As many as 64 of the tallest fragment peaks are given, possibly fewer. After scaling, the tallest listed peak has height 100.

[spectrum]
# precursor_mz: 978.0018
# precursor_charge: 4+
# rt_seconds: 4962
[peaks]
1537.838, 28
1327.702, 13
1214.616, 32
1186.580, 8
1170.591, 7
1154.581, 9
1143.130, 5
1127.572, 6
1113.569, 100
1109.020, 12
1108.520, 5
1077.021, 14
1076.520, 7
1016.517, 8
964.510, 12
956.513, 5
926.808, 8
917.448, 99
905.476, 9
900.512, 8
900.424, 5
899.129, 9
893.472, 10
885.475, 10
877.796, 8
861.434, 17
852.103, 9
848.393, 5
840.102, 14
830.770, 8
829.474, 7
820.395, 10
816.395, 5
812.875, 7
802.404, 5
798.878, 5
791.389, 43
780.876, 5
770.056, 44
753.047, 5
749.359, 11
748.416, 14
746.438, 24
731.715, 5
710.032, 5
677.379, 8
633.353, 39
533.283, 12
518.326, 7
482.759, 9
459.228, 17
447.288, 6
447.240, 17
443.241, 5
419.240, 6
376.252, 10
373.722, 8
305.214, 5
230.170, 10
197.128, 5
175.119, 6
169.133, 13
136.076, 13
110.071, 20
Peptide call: (+304.21)-AAADLM(+15.99)AYC(+57.02)EAHAK(+304.21)EDPLLTPVPASENPFR, probability 0.99
PTMs: a TMTpro tag on the N-terminus, oxidation on M6, carbamidomethylation on C9 and a TMTpro tag on K14
Calculated monoisotopic mass: 3907.9734 Da
Precursor mass error: +1.2 ppm
Explained intensity: 73%
Protein match: Guanine nucleotide-binding protein G(I)/G(S)/G(O) subunit gamma-2 (Gng2, P63213)
Taxon: Mus musculus
Order taken from the database: C9-H12, P17-L18, S25-E26, P28-F29
Annotated peaks:
110.071 → imm H
136.076 → imm Y
169.133 → internal-PV-CO
175.119 → y1
197.128 → internal-PV
305.214 → whole tag
376.252 → b1
419.240 → y3
447.288 → b2
459.228 → y8 2+
518.326 → b3
533.283 → y4
633.353 → b4
677.379 → internal-K(+304.21)ED
710.032 → b14 3+
746.438 → b5
748.416 → internal-AK(+304.21)ED
749.359 → y6
753.047 → b15 3+
791.389 → b16 3+
812.875 → b12 2+
820.395 → y7
829.474 → b6-CH4SO
848.393 → b13 2+
861.434 → b18 3+
893.472 → b6
899.129 → b19 3+
900.424 → y8-NH3
900.512 → b7-CH4SO
917.448 → y8
964.510 → b7
1016.517 → y9
1113.569 → y10
1127.572 → b8
1143.130 → y18 2+
1186.580 → b16 2+
1214.616 → y11
1327.702 → y12
1537.838 → y14

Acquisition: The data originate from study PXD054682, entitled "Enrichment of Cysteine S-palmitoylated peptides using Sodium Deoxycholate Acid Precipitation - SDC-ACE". The study covers Acyrthosiphon pisum and Mus musculus. Sample details: material: tissue membrane protein fraction (pooled TMT mix of six tissues); tmt channels: kidney, heart, brain, liver, brown adipose tissue, white adipose tissue (2 replicates each), tissue mixture; extract: SDC-ACE enriched de-palmitoylated peptides; method: TMTpro labelling, high pH RP fractionation, Orbitrap Exploris 480, HCD; fraction: high pH fraction 04. The digest was prepared with trypsin. Dissociation method: HCD.